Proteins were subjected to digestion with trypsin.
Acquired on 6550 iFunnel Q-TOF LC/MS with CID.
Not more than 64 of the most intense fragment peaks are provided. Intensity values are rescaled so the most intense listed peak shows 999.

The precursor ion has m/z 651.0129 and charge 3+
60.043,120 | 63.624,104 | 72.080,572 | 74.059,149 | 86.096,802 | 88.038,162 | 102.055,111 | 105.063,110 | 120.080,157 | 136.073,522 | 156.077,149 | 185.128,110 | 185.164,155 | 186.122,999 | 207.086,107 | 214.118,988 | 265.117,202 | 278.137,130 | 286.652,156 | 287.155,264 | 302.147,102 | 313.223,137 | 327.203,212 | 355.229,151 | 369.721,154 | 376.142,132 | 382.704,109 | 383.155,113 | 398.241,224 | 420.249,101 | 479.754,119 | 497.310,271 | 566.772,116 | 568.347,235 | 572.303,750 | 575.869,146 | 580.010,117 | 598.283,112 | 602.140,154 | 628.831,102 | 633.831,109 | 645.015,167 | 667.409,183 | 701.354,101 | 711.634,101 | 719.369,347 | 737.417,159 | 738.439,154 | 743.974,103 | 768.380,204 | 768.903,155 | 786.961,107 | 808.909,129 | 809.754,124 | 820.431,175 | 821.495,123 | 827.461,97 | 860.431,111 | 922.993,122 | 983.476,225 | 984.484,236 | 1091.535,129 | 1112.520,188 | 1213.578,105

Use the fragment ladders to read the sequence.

Precursor m/z = 651.0129, charge = 3+, neutral mass = 1950.017 Da.

Here is the y series, read from the C-terminus and starting from water plus a proton (19.018):
y ion 572.303: +553.285 = a gap of unknown composition
y ion 719.369: +147.066 = F
y ion 820.431: +101.062 = T
y ion 983.476: +163.045 = Y
y ion 1112.520: +129.044 = E
y ion 1213.578: +101.058 = T
Step from the last y ion to MH+: 737.45 = a gap of unknown composition

b series, read from the N-terminus, starting from a proton (1.007):
b2 214.118: +213.111 = a gap (could be G + R, or N + V, in either order)
b3 327.203: +113.085 = L/I
b4 398.241: +71.038 = A
b5 497.310: +99.069 = V
b6 568.347: +71.037 = A
b7 667.409: +99.062 = V
b8 738.439: +71.030 = A

From these steps alone: {213.111}LAVAVATEYTF{553.285}. Leu and Ile weigh the same, so both are written L.

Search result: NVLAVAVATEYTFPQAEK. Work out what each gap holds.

Gap 213.111 -> NV (213.111)
Gap 553.285 -> PQAEK (553.286)
Calculated mass 1950.010 Da; observed 1950.017 Da.

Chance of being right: 99%
Labelled peaks:
a2+: 186.122
b2+: 214.118
imm(L/I): 86.096
y5+: 572.303
imm(V): 72.080
imm(Y): 136.073
y6+: 719.369
b5+: 497.310
y8+ iso1: 984.484
b6+: 568.347
y8+: 983.476
b4+: 398.241
b3+: 327.203
y14-H2O++: 768.380
int YT: 265.117
y9+: 1112.520
b7+: 667.409
y7+: 820.431
precursor-H2O+++: 645.015
imm(F): 120.080
y5++: 286.652
b8+: 738.439
y1++: 74.059
y5-NH3++: 278.137
b9-H2O+: 821.495
y10-H2O++: 598.283
imm(E): 102.055
int LA: 185.128
y10+: 1213.578
y6-H2O+: 701.354